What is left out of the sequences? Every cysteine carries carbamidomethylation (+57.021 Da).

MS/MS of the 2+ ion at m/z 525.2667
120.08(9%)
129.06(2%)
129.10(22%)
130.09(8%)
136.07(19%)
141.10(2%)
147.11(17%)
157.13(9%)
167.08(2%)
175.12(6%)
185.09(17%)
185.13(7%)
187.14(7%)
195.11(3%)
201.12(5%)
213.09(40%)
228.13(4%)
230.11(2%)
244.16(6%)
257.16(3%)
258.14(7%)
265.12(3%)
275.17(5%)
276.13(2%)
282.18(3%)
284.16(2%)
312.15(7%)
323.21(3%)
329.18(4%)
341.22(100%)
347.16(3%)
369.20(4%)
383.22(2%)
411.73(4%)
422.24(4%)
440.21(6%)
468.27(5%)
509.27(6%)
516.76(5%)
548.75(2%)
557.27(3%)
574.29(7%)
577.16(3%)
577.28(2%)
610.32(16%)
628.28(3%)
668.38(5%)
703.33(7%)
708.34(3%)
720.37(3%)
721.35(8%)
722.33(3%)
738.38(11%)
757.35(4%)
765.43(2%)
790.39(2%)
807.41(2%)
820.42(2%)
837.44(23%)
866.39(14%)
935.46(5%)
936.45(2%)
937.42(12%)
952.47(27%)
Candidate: PDVQTSFQK
Confidence in the match: 0.99
Modified residues: none | Chemical formula: C46H72N12O16 | Theoretical neutral mass: 1048.5189 Da | Mass error: -0.1 ppm | Cleavages seen: 8 of 8 | Protein: Actin-depolymerizing factor 1, isoforms a/b (F53E2.2, Q07750) | Measured neutral mass: 1048.519 Da | Specificity: one end was not made by the enzyme
Peak assignments:
y1	147.11
y2	275.17
y3	422.24
y4	509.27
y5	610.32
y6	738.38
y7	837.44
y8	952.47
b2	213.09
b3	312.15
b4	440.21
b6	628.28
y1-H2O	129.10
y1-NH3	130.09
y2-H2O	257.16
y2-NH3	258.14
y6-H2O	720.37
y6-NH3	721.35
y7-NH3	820.42
b7-H2O	757.35
a2	185.09
a3	284.16
p-NH3++	516.76
int(VQ)	228.13
int(QT)	230.11
int(VQT)	329.18
Imm-F	120.08

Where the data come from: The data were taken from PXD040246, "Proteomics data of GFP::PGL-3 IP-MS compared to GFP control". Source species: Caenorhabditis elegans. Experimental condition: material: embryos; treatment: heat stress (26 °C); extract: GFP-Trap immunoprecipitation. The sample was digested using trypsin. Instrument: Orbitrap Exploris 480, HCD.